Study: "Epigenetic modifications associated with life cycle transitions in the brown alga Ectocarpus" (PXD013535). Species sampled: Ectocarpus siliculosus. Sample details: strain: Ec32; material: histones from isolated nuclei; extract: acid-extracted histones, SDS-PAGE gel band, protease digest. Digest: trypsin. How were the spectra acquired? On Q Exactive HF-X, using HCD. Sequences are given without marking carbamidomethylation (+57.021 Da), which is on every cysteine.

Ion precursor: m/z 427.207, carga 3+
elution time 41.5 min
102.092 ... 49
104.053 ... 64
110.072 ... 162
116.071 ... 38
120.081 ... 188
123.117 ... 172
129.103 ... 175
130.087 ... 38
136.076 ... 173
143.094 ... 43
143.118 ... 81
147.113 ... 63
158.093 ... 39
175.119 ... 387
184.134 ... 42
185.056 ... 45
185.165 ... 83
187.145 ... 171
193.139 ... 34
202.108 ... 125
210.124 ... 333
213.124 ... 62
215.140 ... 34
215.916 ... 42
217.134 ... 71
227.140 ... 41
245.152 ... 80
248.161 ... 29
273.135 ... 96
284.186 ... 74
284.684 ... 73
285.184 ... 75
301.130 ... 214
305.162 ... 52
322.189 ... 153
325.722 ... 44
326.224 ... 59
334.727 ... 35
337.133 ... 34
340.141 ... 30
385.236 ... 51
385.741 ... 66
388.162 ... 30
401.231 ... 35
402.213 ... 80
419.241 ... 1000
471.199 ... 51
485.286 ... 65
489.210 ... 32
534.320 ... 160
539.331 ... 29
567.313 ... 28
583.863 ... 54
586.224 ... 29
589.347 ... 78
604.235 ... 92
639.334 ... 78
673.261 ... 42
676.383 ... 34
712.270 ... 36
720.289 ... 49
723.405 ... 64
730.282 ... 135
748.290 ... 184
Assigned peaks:
175.119 y1 +R
322.189 y2 +F
419.241 y3 +P
210.124 y3²⁺
589.347 y5 +GL
676.383 y6 +S
301.130 b2 +HY
388.162 b3 +S
489.210 b4 +T
604.235 b5 +D
748.290 b7 +SG
158.093 y1-NH3
305.162 y2-NH3
401.231 y3-H2O
402.213 y3-NH3
471.199 b4-H2O
586.224 b5-H2O
673.261 b6-H2O
337.133 b6-H2O²⁺
730.282 b7-H2O
273.135 a2
110.072 Imm-H
120.081 Imm-F
136.076 Imm-Y
Ranking:
* HYSTDSGLPFR (prob. 99%)
Modified residues: none
Calculated mass: 1278.5993 Da
Bond coverage: 9 of 10
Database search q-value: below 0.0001
Protein: AMP-dependent synthetase/ligase domain-containing protein (Esi_0048_0008, D7G2J8)
Residues: 180-190
Organism: Ectocarpus siliculosus
Neutral mass: 1278.599 Da
Order taken from the database: H1-Y2